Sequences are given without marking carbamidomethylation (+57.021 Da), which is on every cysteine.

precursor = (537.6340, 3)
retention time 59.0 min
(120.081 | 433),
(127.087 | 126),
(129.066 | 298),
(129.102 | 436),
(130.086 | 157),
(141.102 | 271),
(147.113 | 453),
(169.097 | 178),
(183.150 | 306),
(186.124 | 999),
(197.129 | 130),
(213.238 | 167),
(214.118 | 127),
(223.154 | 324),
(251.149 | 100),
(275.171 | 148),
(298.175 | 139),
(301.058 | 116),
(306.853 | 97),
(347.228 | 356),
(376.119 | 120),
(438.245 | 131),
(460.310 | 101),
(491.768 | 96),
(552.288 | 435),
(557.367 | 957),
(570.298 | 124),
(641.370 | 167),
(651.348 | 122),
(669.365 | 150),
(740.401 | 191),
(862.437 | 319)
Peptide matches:
#1 EGLRNVAAGADPISLK	90%
Elemental formula: C69H119N21O23
Precursor error: +0.9 ppm
Cleavages seen: 7 of 15
Precursor neutral mass: 1609.880 Da
Order not fixed by the main ion series: E1-N5, A8-D11, S14-L15
Fragment assignments: 147.113 [y_1], 347.228 [y_3], 460.310 [y_4], 557.367 [y_5], 570.298 [b_5], 669.365 [b_6], 740.401 [b_7], 129.102 [y_1-H2O], 130.086 [y_1-NH3], 438.245 [b_4-H2O], 552.288 [b_5-H2O], 651.348 [b_6-H2O], 641.370 [a_6], 298.175 [int. PIS]

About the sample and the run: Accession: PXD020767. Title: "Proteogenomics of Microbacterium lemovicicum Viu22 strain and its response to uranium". Derived from Microbacterium sp. LEw-1055. The sample: strain: Viu22. The proteins were cleaved with trypsin. For these measurements the instrument was Q Exactive HF.